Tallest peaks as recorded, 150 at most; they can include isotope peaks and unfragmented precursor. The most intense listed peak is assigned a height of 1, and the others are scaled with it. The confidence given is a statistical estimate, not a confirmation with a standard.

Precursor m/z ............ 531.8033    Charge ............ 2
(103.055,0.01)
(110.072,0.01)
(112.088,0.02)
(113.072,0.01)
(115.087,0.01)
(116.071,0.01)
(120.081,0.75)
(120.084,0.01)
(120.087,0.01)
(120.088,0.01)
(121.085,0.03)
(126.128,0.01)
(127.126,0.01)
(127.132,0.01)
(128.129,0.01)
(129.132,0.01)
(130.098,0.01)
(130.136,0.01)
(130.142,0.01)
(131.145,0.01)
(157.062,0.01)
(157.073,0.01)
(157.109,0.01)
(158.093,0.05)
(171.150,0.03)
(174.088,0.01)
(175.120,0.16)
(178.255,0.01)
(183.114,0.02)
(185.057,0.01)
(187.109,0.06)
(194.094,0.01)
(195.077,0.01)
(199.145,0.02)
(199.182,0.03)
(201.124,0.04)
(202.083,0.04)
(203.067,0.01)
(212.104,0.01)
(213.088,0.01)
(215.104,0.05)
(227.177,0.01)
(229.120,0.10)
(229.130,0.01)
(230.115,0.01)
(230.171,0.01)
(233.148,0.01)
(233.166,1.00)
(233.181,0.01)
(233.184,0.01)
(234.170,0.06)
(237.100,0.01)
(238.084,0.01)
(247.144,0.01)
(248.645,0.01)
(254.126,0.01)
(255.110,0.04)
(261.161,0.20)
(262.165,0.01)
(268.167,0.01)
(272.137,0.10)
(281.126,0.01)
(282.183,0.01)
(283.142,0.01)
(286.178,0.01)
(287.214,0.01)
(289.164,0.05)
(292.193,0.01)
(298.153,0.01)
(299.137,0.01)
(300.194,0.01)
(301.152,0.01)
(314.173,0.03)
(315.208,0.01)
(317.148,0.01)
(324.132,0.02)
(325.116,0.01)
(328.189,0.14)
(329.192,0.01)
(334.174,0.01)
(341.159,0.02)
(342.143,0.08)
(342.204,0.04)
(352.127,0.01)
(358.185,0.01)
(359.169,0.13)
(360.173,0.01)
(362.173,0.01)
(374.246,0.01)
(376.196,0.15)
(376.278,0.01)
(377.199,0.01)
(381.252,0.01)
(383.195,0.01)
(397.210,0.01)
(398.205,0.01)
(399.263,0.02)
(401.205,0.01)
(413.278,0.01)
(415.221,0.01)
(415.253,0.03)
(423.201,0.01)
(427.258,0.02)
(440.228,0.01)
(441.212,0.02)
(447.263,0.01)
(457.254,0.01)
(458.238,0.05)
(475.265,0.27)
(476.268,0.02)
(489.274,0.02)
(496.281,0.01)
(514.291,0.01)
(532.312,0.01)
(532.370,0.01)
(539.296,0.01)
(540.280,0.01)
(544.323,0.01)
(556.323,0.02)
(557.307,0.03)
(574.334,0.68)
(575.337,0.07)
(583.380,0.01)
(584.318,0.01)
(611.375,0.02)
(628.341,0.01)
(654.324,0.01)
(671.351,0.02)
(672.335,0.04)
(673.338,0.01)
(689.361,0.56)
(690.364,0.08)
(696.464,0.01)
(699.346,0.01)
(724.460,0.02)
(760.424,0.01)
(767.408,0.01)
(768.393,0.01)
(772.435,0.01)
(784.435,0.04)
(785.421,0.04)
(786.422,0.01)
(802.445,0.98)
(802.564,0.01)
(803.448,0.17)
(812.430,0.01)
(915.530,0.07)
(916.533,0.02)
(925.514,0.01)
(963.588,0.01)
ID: FILDVVSNR (almost certain)
Mods: none | Elemental formula: C48H79N13O14 | Theoretical neutral mass: 1061.5869 Da | Matched intensity: 89% | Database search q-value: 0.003 | Organism: Desulfitobacterium hafniense | Observed mass: 1061.592 Da | Order not shown by the fragments: none
Peak assignments: 175.120 is y1 | 289.164 is y2 | 376.196 is y3 | 475.265 is y4 | 574.334 is y5 | 689.361 is y6 | 802.445 is y7 | 915.530 is y8 | 261.161 is b2 | 374.246 is b3 | 489.274 is b4 | 157.109 is y1-H2O | 158.093 is y1-NH3 | 272.137 is y2-NH3 | 358.185 is y3-H2O | 359.169 is y3-NH3 | 457.254 is y4-H2O | 458.238 is y4-NH3 | 229.130 is y4-H2O^2 | 556.323 is y5-H2O | 557.307 is y5-NH3 | 671.351 is y6-H2O | 672.335 is y6-NH3 | 784.435 is y7-H2O | 785.421 is y7-NH3 | 233.166 is a2 | 171.150 is internal VV-CO | 174.088 is internal SN-CO | 187.109 is internal VS | 199.145 is internal VV | 199.182 is internal IL-CO | 201.124 is internal LD-CO | 202.083 is internal SN | 215.104 is internal DV | 227.177 is internal IL | 229.120 is internal LD | 268.167 is internal VVS-H2O | 283.142 is internal VSN-H2O | 286.178 is internal VVS | 301.152 is internal VSN | 314.173 is internal DVV | 328.189 is internal LDV | 342.204 is internal ILD | 401.205 is internal DVVS | 427.258 is internal LDVV | 112.088 is imm R-NH3 | 120.081 is imm F | 126.128 is reporter ion | 127.126 is reporter ion | 127.132 is reporter ion | 128.129 is reporter ion | 129.132 is reporter ion | 130.136 is reporter ion | 130.142 is reporter ion | 131.145 is reporter ion | 234.170 is a2+i | 262.165 is b2+i | 329.192 is internal LDV+i | 360.173 is y3-NH3+i | 377.199 is y3+i | 476.268 is y4+i | 575.337 is y5+i | 673.338 is y6-NH3+i | 690.364 is y6+i | 786.422 is y7-NH3+i | 803.448 is y7+i | 916.533 is y8+i

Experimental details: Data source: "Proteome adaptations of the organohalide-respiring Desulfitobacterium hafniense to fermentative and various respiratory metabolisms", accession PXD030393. The sample originates from Desulfitobacterium hafniense DCB-2. Experimental condition: strain: DCB-2; material: cells; extract: OFF-Gel peptide fraction; fraction: 05. The sample was digested using trypsin. Data were collected with HCD fragmentation on Orbitrap Fusion Lumos.